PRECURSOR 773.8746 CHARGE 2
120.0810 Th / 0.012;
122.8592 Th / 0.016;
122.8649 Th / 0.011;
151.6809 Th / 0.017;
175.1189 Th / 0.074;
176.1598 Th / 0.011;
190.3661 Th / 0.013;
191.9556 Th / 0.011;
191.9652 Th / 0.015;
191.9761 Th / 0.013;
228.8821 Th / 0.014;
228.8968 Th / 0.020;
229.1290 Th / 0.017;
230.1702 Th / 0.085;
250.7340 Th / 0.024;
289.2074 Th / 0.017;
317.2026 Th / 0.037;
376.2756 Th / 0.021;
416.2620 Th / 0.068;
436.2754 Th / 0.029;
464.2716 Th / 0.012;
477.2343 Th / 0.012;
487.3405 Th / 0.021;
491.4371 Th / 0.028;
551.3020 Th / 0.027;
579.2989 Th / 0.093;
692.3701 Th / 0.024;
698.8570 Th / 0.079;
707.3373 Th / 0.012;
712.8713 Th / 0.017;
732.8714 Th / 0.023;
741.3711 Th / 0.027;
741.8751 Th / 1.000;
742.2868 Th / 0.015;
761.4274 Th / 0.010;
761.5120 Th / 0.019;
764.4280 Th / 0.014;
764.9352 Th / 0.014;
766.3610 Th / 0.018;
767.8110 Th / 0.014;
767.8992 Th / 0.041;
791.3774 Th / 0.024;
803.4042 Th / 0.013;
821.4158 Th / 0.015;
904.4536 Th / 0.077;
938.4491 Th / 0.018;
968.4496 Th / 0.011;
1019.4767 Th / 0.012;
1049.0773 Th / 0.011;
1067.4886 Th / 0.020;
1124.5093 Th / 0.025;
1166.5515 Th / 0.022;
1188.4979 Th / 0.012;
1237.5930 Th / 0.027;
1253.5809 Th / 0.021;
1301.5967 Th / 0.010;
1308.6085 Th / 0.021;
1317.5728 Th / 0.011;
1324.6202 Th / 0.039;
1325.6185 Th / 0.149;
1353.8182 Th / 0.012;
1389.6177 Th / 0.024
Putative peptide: [TMT6plex]-SFDM[Oxidation]EFEGLAR, 99%
Elemental formula: C65[13C]4H104N15[15N]O22S
Calculated mass: 1545.7336 Da
Precursor error: +0.7 ppm
Share of listed intensity explained: 68%
Bond coverage: 8 of 10
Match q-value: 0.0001
Measured neutral mass: 1545.735 Da
Order taken from the database: F6-E7, G8-L9
Assignments: 175.1189 is y(1) | 416.2620 is y(4) | 692.3701 is y(6) | 821.4158 is y(7) | 968.4496 is y(8) | 317.2026 is b(1) | 464.2716 is b(2) | 579.2989 is b(3) | 1301.5967 is b(9) | 229.1290 is y(2)-17 | 803.4042 is y(7)-18 | 904.4536 is y(8)-64 | 1019.4767 is y(9)-64 | 1166.5515 is y(10)-64 | 791.3774 is b(5)-64 | 938.4491 is b(6)-64 | 1067.4886 is b(7)-64 | 1124.5093 is b(8)-64 | 1237.5930 is b(9)-64 | 289.2074 is a(1) | 436.2754 is a(2) | 551.3020 is a(3) | 741.8751 is precursor-64^2 | 120.0810 is F immonium | 230.1702 is intact tag

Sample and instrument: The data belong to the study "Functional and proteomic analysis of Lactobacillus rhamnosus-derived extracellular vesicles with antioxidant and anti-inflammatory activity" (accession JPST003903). Derived from Lacticaseibacillus rhamnosus. Conditions of this sample: strain: BS-Pro-8 (KCTC 15876BP); material: bacterial vesicles (extracellular vesicles and cell-derived vesicles, pooled); method: TMT 6-plex, nano-LC C18, Orbitrap Exploris 480; tmt channels: extracellular vesicles and cell-derived vesicles. Peptides were produced with trypsin as the protease. The data were collected using HCD fragmentation.